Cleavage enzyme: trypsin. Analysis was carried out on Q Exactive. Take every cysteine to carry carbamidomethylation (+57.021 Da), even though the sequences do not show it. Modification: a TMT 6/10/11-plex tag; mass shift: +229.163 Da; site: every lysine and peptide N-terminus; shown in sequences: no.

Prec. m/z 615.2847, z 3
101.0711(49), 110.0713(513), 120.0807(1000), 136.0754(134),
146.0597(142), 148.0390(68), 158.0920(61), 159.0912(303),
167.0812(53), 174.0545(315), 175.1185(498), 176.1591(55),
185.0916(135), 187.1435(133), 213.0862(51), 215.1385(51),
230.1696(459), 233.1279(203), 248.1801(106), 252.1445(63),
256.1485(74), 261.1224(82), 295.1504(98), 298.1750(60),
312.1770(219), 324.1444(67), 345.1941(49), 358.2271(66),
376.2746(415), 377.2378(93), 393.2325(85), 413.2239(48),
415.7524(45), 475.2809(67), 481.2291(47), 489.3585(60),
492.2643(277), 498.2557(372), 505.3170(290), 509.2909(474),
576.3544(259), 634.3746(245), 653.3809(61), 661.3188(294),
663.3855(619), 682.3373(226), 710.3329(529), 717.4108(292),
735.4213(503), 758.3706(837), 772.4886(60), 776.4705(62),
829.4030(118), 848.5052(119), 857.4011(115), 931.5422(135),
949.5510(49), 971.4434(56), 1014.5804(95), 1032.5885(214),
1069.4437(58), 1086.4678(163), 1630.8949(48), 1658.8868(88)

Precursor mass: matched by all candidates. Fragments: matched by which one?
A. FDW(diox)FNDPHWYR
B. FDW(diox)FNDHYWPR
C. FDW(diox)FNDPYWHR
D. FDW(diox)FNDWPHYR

Chosen: C (FDW(diox)FNDPYWHR). b and y ion matches: 9 for A, 8 for B, 11 for C and 8 for D.

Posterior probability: 0.90
Marked peaks: imm. H 110.0713, imm. F 120.0807, imm. Y 136.0754, y1-NH3 158.0920, imm. W 159.0912, y1 175.1185, int(DP-CO) 185.0916, int(DP) 213.0862, tag ion 230.1696, int(PY-CO) 233.1279, int(PY) 261.1224, y2-NH3 295.1504, y2 312.1770, int(WH) 324.1444, b1 377.2378, y3-NH3 481.2291, b2 492.2643, y3 498.2557, y4 661.3188, a3 682.3373, b3 710.3329, y5 758.3706, a4 829.4030, b4 857.4011, b5 971.4434, b6-NH3 1069.4437, b6 1086.4678